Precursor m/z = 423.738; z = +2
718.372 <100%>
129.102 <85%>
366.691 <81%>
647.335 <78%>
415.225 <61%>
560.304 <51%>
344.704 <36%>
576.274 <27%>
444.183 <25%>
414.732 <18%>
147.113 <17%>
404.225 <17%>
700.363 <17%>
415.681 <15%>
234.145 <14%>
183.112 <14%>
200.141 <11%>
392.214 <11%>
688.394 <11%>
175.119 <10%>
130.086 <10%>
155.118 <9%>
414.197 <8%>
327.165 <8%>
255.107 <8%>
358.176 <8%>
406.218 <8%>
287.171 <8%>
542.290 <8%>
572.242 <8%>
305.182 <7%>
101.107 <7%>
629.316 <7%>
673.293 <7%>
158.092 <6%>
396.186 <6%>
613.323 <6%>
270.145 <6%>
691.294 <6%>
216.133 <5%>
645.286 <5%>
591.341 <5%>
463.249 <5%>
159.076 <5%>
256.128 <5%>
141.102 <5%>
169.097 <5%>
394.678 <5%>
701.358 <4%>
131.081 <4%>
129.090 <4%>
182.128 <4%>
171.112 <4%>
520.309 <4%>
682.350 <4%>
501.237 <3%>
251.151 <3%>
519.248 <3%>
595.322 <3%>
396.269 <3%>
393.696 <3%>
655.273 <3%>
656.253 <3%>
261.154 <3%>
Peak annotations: 147.113 is y1, 234.145 is y2, 305.182 is y3, 392.214 is y4, 463.249 is y5, 560.304 is y6, 647.335 is y7, 718.372 is y8, 200.141 is b2, 287.171 is b3, 542.290 is b6, 613.323 is b7, 700.363 is b8, 129.102 is y1-18, 130.086 is y1-17, 216.133 is y2-18, 182.128 is b2-18, 183.112 is b2-17, 270.145 is b3-17, 595.322 is b7-18, 682.350 is b8-18, 101.107 is a1, 414.732 is prec-18^2+, 415.225 is prec-17^2+, 131.081 is int. AS-28, 141.102 is int. PA-28, 159.076 is int. AS, 169.097 is int. PA, 256.128 is int. ASP, 327.165 is int. ASPA, 414.197 is int. PASAS
Top hit: KASPASASK
Match confidence: 99%
Chemical formula: C35H63N11O13
Backbone bonds with an ion: 8 of 8
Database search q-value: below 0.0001
Protein: RNA polymerase sigma factor SigA (sigA, B2UM02)
Location: 75-83
Precursor neutral mass: 845.461 Da
Residues whose order the peaks leave open: none
Further peaks fit a co-eluting peptide: DRGDQTR (2+), giving 175.119 is y1, 404.225 is y3, 444.183 is b4, 519.248 is y4, 572.242 is b5, 576.274 is y5, 673.293 is b6

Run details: The sample was obtained from Akkermansia muciniphila ATCC BAA-835. Recorded for this sample: strain: MucT (ATCC BAA-835); material: cells; medium: basal medium; treatment: vehicle control; time: 21 h. The enzyme used for digestion was trypsin. Instrument: Orbitrap Exploris 480 (fragmentation by HCD).